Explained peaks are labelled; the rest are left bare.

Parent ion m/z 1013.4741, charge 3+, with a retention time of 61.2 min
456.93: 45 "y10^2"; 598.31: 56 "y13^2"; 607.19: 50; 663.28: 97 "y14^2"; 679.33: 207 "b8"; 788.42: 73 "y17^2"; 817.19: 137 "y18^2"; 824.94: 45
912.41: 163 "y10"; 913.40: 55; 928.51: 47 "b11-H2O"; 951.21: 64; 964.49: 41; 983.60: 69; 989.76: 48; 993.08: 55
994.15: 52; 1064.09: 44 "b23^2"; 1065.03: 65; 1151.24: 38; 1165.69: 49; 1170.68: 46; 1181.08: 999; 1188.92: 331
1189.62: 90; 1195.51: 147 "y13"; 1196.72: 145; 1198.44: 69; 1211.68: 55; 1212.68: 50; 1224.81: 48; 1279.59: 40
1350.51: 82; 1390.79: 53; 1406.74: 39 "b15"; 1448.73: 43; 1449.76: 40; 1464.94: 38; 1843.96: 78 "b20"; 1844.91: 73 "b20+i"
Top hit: GLP(+15.99)GPP(+15.99)GAP(+15.99)GPQGFQGPPGEPGEPGGSGPMGPR [outside chance] / GLP(+15.99)GPPGAP(+15.99)GPQGFQGPP(+15.99)GEPGEPGGSGPMGPR [outside chance]
The fragments leave the site open.

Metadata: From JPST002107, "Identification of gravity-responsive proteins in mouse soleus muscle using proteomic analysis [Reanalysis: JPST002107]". Sample from Mus musculus. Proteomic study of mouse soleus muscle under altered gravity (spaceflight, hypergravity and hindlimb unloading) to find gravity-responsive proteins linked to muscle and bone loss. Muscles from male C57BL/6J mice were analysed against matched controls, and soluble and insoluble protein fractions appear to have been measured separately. Sample details: strain: C57BL/6J; material: soleus muscle; treatment: hypergravity. The protease here was trypsin. Which instrument? LTQ Orbitrap Elite. Low-resolution MS/MS; allow 0.5 m/z on fragment masses.